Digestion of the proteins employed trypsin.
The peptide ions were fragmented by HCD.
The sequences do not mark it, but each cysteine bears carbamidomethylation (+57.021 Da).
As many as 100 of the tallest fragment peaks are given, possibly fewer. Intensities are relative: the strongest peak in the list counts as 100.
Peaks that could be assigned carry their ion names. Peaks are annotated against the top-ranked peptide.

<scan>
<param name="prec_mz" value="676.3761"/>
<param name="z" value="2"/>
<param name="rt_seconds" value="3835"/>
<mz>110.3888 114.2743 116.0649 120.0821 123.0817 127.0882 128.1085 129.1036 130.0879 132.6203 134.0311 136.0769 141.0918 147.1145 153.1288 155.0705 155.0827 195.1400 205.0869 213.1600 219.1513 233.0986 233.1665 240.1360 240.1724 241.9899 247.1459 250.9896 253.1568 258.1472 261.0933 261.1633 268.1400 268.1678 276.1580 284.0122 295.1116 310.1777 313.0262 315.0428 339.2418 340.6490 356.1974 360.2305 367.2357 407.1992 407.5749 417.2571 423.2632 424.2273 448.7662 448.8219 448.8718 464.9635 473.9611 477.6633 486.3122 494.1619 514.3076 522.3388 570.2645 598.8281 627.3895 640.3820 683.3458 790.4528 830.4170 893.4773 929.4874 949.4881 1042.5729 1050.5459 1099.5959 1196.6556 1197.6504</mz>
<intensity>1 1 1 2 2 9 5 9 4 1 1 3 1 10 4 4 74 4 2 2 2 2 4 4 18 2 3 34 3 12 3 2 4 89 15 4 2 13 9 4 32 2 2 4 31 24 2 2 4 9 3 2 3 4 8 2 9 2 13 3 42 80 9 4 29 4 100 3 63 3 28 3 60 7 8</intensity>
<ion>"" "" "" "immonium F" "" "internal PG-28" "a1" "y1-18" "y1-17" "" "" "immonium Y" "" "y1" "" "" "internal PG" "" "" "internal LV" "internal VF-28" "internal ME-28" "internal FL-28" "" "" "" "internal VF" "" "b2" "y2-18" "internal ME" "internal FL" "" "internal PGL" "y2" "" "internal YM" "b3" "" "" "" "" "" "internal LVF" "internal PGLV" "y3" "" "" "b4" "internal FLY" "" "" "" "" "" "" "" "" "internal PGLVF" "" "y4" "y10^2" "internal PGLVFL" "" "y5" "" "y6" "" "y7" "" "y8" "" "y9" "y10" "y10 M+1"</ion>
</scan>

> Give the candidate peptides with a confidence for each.
(+42.01)-LPGLVFLYMEK
Confidence: 99%

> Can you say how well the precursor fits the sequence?
The error is +8.8 ppm, given a calculated m/z of 676.3701.

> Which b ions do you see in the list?
b2, b3 and b4.

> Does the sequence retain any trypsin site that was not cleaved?
No missed sites.